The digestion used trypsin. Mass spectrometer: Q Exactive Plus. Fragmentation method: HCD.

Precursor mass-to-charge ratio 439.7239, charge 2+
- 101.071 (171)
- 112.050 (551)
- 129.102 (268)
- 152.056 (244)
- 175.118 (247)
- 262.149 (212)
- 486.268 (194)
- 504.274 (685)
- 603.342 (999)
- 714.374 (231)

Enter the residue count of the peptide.
Number of residues: 7.

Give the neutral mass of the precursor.
Using (m/z − 1.00728) × 2, the mass is 877.433 Da.

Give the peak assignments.
175.118 → y1 +R
262.149 → y2 +S
504.274 → y4 +EL
603.342 → y5 +V
486.268 → y4-H2O
714.374 → y6-NH3
101.071 → imm(Q)

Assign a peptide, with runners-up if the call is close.
M[+15.9949]QVELSR
Confidence: 99%

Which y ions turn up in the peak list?
y1, y2, y4 and y5.

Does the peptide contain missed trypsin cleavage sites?
It has none.

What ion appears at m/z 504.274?
The identity of the m/z 504.274 peak is y4: the last 4 residues (ELSR), charge 1+.